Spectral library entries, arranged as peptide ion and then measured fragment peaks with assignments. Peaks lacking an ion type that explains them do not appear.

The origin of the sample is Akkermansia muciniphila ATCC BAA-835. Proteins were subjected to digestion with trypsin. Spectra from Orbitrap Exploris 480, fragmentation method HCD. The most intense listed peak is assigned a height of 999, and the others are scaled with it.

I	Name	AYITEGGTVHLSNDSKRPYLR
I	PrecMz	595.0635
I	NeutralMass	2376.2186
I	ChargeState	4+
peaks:
(110.07 m/z, 134) imm H
(136.08 m/z, 497) imm Y
(175.12 m/z, 83) y1
(187.14 m/z, 95) internal IT-CO
(203.10 m/z, 117) internal TE-CO
(207.11 m/z, 749) a2
(215.14 m/z, 87) internal IT
(231.10 m/z, 87) internal TE
(235.11 m/z, 479) b2
(348.19 m/z, 48) b3
(460.28 m/z, 205) y7^2
(495.93 m/z, 109) y12^3
(496.27 m/z, 116) y12^3 isotope
(581.65 m/z, 72) y15^3
(600.66 m/z, 408) y16^3
(618.33 m/z, 204) y10^2
(643.67 m/z, 381) y17^3
(674.87 m/z, 280) y11^2
(677.35 m/z, 999) y18^3
(715.05 m/z, 331) y19^3
(734.88 m/z, 50) y12-NH3^2
(743.40 m/z, 521) y12^2
(792.93 m/z, 157) y13^2
(843.46 m/z, 63) y14^2
(871.97 m/z, 98) y15^2
(891.48 m/z, 42) y16-H2O^2
(891.97 m/z, 64) y16-NH3^2
(900.48 m/z, 471) y16^2
(955.99 m/z, 47) y17-H2O^2
(965.00 m/z, 253) y17^2
(1015.53 m/z, 150) y18^2
Probability correct: 99%

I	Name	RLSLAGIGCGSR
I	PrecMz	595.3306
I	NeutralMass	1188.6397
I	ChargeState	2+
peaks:
(112.09 m/z, 77) imm R-NH3
(157.11 m/z, 67) y1-H2O
(158.09 m/z, 54) y1-NH3
(175.12 m/z, 201) y1
(245.12 m/z, 48) y2-NH3
(462.17 m/z, 49) y5-NH3
(524.31 m/z, 71) b5-NH3
(586.32 m/z, 353) parent-H2O^2
(586.81 m/z, 999) parent-NH3^2
(598.37 m/z, 49) b6
(649.31 m/z, 64) y7
(711.45 m/z, 103) b7
(720.35 m/z, 70) y8
(871.48 m/z, 108) b9
(920.46 m/z, 139) y10
(987.54 m/z, 73) a11
(1015.54 m/z, 87) b11
(1033.54 m/z, 203) y11
Probability correct: 99%